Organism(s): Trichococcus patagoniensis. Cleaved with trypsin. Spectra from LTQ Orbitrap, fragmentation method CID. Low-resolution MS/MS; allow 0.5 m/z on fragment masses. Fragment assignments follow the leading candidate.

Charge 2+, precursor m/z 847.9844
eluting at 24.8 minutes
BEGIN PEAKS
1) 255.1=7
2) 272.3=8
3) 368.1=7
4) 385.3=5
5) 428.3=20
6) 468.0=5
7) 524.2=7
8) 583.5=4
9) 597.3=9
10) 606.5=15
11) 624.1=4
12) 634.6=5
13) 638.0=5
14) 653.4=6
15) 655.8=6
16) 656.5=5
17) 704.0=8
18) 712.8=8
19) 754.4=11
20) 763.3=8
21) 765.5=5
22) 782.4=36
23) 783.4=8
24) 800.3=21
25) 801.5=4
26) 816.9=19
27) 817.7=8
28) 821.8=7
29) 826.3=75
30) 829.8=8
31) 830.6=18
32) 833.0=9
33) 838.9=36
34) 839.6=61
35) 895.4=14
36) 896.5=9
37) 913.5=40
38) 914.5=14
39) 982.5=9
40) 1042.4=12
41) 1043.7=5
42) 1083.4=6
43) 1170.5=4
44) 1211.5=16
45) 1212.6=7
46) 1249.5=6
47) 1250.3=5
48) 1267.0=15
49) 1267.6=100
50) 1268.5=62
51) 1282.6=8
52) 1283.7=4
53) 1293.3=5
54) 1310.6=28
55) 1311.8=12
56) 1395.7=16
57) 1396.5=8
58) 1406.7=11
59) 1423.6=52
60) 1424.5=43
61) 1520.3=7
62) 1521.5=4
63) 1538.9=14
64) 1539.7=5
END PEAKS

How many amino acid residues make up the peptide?
Peptide length = 15 residues.

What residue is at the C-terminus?
Arginine, symbol R.

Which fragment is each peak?
385.3 y3 | 800.3 y7 | 913.5 y8 | 1042.4 y9 | 1170.5 y10 | 1267.6 y11 | 763.3 y13(2+) | 428.3 b4 | 653.4 b6 | 782.4 b7 | 895.4 b8 | 982.5 b9 | 1083.4 b10 | 1211.5 b11 | 606.5 b11(2+) | 1310.6 b12 | 655.8 b12(2+) | 255.1 y2-NH3 | 368.1 y3-NH3 | 1282.6 a12 | 1395.7 a13 | 712.8 y12(2+) or b13(2+) | 1406.7 b13-NH3 or y12-NH3 | 1423.6 y12 or b13 | 838.9 precursor-H2O(2+) | 783.4 b7+i | 801.5 y7+i | 896.5 b8+i | 914.5 y8+i | 1212.6 b11+i | 1268.5 y11+i | 1311.8 b12+i

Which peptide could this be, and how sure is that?
LGTRPQEISTQVLPR
Probability: 0.99
Competing matches: none

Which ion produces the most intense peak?
Assignment for m/z 1267.6: y11, i.e. the last 11 residues (PQEISTQVLPR), charge 1+.

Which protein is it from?
Adenylosuccinate lyase (C8U37_11340, A0A2T5IIG7), residues 202 to 216.